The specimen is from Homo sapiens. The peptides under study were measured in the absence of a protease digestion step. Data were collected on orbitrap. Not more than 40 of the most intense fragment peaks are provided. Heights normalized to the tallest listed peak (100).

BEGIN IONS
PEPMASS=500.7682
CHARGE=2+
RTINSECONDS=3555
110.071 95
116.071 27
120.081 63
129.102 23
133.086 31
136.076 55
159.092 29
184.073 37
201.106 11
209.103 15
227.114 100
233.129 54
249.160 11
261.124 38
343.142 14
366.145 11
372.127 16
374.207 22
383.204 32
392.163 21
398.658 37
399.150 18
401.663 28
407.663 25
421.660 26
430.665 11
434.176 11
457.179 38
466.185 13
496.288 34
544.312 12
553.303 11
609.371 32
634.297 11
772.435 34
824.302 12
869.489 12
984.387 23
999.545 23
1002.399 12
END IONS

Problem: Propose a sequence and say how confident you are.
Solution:
1) MPYLIGVHA [0.99]

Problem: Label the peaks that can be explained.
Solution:
110.071: imm(H)
136.076: imm(Y)
201.106: a2
209.103: y2-H2O
227.114: y2
374.207: internal PYL
383.204: y4
392.163: b3
496.288: y5
544.312: internal PYLIG
609.371: y6
772.435: y7
869.489: y8

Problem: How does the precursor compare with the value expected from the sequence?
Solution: Using the theoretical m/z of 500.7679, one obtains an error of +0.7 ppm.